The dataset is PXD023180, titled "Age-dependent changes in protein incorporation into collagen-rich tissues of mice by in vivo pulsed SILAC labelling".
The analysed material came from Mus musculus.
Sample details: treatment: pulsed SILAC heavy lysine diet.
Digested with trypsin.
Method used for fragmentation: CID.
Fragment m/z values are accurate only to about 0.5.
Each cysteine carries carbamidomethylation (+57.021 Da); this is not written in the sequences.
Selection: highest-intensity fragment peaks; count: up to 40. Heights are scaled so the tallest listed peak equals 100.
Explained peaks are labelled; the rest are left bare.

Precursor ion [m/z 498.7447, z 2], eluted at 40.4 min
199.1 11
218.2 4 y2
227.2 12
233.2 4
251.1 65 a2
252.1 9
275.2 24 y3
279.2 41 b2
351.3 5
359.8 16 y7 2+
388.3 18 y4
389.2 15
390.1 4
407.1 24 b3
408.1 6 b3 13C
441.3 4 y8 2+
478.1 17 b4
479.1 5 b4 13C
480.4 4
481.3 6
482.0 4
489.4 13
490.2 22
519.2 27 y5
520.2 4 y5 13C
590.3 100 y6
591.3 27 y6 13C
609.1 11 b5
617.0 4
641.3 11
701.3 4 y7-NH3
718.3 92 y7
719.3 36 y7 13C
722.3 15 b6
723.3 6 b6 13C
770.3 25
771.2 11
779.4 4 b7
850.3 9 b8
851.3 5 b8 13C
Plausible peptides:
  DYQAMLGAK: secure, 99%
Modified residues: none; Molecular formula: C43H69N11O14S; Precursor mass error: +0.2 ppm; Share of listed intensity explained: 78%; Bonds covered: 8 of 8; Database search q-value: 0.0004